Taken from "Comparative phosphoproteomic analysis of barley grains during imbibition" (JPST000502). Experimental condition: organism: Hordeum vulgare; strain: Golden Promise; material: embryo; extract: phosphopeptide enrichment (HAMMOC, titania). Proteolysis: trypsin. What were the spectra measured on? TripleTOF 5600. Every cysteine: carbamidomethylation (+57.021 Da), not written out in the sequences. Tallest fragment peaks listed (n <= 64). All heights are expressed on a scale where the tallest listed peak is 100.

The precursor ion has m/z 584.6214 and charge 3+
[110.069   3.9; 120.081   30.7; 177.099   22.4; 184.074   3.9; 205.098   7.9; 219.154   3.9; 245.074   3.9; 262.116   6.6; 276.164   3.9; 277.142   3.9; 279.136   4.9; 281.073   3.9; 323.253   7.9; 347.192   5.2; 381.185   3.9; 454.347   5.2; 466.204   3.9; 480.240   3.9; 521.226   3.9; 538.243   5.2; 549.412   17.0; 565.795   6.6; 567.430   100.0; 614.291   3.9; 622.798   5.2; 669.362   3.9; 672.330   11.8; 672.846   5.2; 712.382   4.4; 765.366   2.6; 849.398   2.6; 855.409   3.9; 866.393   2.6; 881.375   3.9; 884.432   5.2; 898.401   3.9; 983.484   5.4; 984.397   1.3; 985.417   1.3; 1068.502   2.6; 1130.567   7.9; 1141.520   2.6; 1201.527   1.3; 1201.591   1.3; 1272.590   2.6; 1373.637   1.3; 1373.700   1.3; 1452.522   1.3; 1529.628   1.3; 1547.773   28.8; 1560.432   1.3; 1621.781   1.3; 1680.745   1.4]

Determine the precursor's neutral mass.
With 1.00728 as the proton mass, (m/z − 1.00728) × 3 = 1750.842 Da.

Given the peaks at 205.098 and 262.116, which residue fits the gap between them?
Here the gap is 57.018, a match for glycine (G) with its residue mass of 57.021.

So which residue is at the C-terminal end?
Lysine, written K.

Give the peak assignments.
110.069 (imm. H), 120.081 (imm. F), 177.099 (a2), 205.098 (b2), 262.116 (b3), 347.192 (y3), 614.291 (y10-17^2+), 622.798 (y10^2+), 672.330 (y11^2+), 765.366 (y13-18^2+), 884.432 (y7), 983.484 (y8), 1130.567 (y9), 1547.773 (y13)

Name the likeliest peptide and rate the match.
GFGFVNFVHREDAEK
Confidence: high, 99%

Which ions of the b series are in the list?
b2 and b3.

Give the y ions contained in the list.
y3, y7, y8, y9, y10, y11 and y13.

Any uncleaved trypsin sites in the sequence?
Uncut after R10; total 1.

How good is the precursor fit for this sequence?
The calculated m/z is 584.6215, so the error is -0.2 ppm.